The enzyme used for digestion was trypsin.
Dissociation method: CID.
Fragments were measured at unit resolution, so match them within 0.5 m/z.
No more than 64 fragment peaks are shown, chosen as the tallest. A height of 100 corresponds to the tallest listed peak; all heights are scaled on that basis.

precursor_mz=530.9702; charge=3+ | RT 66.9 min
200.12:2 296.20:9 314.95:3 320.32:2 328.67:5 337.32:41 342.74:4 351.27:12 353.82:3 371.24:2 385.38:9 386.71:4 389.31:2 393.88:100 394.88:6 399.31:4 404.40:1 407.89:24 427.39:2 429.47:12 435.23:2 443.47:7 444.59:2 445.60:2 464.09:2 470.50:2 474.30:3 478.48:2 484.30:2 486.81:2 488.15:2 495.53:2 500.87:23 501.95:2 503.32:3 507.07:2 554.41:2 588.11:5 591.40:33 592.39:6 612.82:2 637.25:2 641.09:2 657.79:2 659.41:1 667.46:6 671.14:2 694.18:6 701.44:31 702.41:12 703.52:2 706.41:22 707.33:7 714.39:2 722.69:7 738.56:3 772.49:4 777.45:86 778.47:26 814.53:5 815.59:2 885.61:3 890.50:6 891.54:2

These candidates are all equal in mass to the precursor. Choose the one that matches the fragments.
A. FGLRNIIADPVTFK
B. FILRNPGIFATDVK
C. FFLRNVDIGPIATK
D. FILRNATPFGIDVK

A, i.e. FGLRNIIADPVTFK.

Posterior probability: 0.99
Matched peaks: 591.40 is y5; 296.20 is y5²⁺; 706.41 is y6; 353.82 is y6²⁺; 777.45 is y7; 890.50 is y8; 694.18 is y12²⁺; 474.30 is b4; 701.44 is b6; 351.27 is b6²⁺; 814.53 is b7; 407.89 is b7²⁺; 885.61 is b8; 443.47 is b8²⁺; 500.87 is b9²⁺; 592.39 is y5 isotope; 702.41 is b6 isotope; 707.33 is y6 isotope; 778.47 is y7 isotope; 815.59 is b7 isotope; 891.54 is y8 isotope